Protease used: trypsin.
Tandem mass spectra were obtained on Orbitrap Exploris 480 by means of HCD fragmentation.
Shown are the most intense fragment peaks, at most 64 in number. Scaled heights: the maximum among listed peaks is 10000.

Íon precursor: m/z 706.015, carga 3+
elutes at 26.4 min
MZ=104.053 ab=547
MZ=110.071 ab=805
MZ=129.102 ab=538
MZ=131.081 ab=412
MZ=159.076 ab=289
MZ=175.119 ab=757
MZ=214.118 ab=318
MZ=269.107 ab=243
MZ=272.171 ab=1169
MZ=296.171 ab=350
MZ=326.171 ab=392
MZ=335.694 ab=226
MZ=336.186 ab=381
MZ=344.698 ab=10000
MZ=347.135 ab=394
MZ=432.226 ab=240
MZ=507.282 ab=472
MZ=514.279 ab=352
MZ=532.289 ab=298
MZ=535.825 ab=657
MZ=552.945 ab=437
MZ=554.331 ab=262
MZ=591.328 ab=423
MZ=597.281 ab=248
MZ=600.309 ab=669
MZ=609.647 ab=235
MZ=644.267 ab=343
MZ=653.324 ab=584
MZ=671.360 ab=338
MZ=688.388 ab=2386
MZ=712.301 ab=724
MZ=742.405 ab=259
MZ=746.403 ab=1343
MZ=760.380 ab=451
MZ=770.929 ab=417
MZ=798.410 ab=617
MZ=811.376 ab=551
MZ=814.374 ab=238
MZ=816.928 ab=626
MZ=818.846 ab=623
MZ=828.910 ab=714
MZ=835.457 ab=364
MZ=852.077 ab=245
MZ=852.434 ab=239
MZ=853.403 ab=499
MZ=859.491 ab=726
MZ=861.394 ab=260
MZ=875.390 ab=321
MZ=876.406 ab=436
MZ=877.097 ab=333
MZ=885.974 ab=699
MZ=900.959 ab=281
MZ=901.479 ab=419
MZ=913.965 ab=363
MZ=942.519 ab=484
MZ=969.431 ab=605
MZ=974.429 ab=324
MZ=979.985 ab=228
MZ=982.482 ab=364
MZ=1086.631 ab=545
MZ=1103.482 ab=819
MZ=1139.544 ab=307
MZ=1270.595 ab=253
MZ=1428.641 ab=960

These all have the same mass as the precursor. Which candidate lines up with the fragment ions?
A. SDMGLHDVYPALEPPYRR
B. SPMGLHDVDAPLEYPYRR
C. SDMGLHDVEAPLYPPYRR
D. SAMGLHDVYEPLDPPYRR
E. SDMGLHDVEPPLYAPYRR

Option D.

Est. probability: 0.99
Peak labels: y1 = 175.119; y4^2+ = 296.171; y5 = 688.388; y5^2+ = 344.698; y8^2+ = 507.282; y12^2+ = 760.380; y13^2+ = 828.910; y15^2+ = 913.965; y15^3+ = 609.647; y16^3+ = 653.324; b2 = 159.076; b4 = 347.135; b6 = 597.281; b7 = 712.301; b8 = 811.376; b10 = 1103.482; b13 = 1428.641; y5-NH3 = 671.360; y5-NH3^2+ = 336.186; a2 = 131.081; int. PLD = 326.171; int. PPYR = 514.279; immonium M = 104.053; immonium H = 110.071
Another precursor seems to contribute: AAAINIIPTTTGAAK (2+), giving b3 = 214.118; b6 = 554.331; y8 = 746.403; y9 = 859.491